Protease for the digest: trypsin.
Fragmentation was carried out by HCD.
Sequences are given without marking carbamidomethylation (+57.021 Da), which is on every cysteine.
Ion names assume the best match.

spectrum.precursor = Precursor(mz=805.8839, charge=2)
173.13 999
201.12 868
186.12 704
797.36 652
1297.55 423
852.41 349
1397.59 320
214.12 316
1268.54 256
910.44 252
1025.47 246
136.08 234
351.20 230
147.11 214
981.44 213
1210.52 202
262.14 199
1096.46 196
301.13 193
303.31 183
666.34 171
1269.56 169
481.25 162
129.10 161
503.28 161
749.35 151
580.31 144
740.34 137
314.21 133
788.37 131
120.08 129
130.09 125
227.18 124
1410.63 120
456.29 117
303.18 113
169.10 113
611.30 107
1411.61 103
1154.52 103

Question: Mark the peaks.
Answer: y1+ 147.11; y2+ 262.14; y4+ 503.28; y5+ 666.34; y7+ 852.41; y8+ 981.44; y10+ 1210.52; y11+ 1297.55; y12+ 1410.63; b2+ 201.12; b3+ 314.21; y1-H2O+ 129.10; y1-NH3+ 130.09; a2+ 173.13; p-NH3++ 797.36; int(IL) 227.18; Imm-Y 136.08

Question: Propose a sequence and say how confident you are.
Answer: SILSNDEGEYQIDK
Conf.: 99%
Likely also present: NVENEDIGELCYR (2+, m/z 805.86): b2+ 214.12; y4+ 611.30; y5+ 740.34; y8+ 1025.47; y11+ 1397.59